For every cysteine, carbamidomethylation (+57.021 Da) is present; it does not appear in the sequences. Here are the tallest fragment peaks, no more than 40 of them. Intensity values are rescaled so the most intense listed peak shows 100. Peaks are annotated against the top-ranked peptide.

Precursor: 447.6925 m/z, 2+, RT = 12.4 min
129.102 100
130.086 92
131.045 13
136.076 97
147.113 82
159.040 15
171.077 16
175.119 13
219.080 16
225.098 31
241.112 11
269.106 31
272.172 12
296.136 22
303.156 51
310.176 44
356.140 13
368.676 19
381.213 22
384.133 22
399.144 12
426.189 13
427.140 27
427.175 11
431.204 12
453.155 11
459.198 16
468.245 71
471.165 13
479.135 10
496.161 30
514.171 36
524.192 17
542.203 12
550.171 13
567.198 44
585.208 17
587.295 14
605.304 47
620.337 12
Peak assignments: y1-18 at 129.102, y1-17 at 130.086, a1 at 131.045, immonium Y at 136.076, y1 at 147.113, b1 at 159.040, HS internal at 225.098, MH-28 internal at 241.112, MH internal at 269.106, HSA internal at 296.136, y5(2+) at 303.156, y2 at 310.176, MHS internal at 356.140, y6(2+) at 368.676, y3 at 381.213, a3 at 399.144, b3 at 427.140, MHSA internal at 427.175, HSAY internal at 459.198, y4 at 468.245, b4-18 at 496.161, b4 at 514.171, b5-18 at 567.198, b5 at 585.208, y5-18 at 587.295, y5 at 605.304
Putative peptide: [Carbamyl]-DMHSAYK (firm, 99%)
Mods: carbamylation on the N-terminus
Theoretical neutral mass: 893.3702 Da
Mass error: +0.3 ppm
Explained intensity: 84%
Protein: U1 small nuclear ribonucleoprotein 70 kDa (SNRNP70, P08621)
Residues: 156-162
Measured neutral mass: 893.370 Da
Order not fixed by the main ion series: none

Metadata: The sample was taken from Homo sapiens. Digestion protease: trypsin. Spectra were acquired by HCD fragmentation.